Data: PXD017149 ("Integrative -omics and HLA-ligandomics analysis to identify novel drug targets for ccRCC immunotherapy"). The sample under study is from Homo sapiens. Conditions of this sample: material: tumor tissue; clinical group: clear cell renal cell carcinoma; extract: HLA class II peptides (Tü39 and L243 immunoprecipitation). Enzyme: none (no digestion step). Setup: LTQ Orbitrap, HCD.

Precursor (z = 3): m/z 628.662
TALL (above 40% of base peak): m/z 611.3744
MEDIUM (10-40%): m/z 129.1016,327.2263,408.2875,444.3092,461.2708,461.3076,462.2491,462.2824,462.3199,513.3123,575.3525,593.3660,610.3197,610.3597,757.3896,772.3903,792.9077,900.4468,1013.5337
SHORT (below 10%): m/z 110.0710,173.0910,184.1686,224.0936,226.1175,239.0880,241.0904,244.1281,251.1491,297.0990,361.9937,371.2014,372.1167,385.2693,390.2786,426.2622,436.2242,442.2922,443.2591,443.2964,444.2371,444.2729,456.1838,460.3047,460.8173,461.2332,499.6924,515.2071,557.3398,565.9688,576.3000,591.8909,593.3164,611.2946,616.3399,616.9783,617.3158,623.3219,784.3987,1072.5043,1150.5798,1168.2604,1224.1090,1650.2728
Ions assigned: 244.13 -> y2+, 513.31 -> y4+, 772.39 -> y7+, 900.45 -> y8+, 1013.53 -> y9+, 1150.58 -> y10+, 757.39 -> y13++, 792.91 -> y14++, 371.20 -> b4+, 436.22 -> b8++, 226.12 -> y2-H2O+, 784.40 -> y14-NH3++, 576.30 -> b11-H2O++, 110.07 -> H immonium
Top hit: GNKASYIHLQGSDLRPQ, almost certain, 99%
PTMs: none
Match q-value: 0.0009
From protein: Serine/threonine-protein phosphatase 5 (PPP5C, P53041)
Protein positions: 456-472
Taxon: Homo sapiens
Stretches of unproven order: G1-K3, S5-I7, G11-D13, L14-R15, P16-Q17